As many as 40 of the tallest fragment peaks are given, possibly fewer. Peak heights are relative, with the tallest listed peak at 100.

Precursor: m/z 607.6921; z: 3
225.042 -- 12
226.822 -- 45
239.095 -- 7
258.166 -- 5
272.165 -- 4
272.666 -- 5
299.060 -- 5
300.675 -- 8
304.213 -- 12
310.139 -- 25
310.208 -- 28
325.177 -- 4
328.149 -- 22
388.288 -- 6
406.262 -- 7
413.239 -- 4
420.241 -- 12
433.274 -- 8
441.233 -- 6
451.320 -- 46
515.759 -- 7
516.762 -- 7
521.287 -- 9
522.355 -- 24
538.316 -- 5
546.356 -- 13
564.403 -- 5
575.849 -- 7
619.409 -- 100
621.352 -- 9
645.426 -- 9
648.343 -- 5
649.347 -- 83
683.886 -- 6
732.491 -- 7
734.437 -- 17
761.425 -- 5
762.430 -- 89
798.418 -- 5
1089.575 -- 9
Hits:
1. (tmtpro)-DTQIPTELPAK(tmtpro) | very high
Molecular formula: C69[13C]14H139N15[15N]4O25
Precursor error: +0.2 ppm
Share of listed intensity explained: 70%
Bonds covered: 8 of 10
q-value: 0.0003
From protein: Tetratricopeptide repeat protein (Bd3409, Q6MHX5)
Organism: Bdellovibrio bacteriovorus
Measured neutral mass: 1820.054 Da
Order not fixed by the main ion series: P5-E7
Interpreted peaks: 310.139 -> int. PTE-18, 310.208 -> y3^2, 328.149 -> int. PTE, 420.241 -> b1, 441.233 -> int. IPTE, 451.320 -> y1, 521.287 -> b2, 522.355 -> y2, 619.409 -> y3, 621.352 -> a3, 649.347 -> b3, 732.491 -> y4, 734.437 -> a4, 762.430 -> b4, 1089.575 -> b7

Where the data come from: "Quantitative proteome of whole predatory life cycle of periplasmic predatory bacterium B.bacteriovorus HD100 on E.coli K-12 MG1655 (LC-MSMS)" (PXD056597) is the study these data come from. The specimen is from Bdellovibrio bacteriovorus HD100. The sample: strain: HD100 and K-12 MG1655; material: cell pellet; genotype: wild type; medium: Ca/HEPES buffer. Proteins were digested with trypsin. What were the spectra measured on? Orbitrap Fusion Lumos.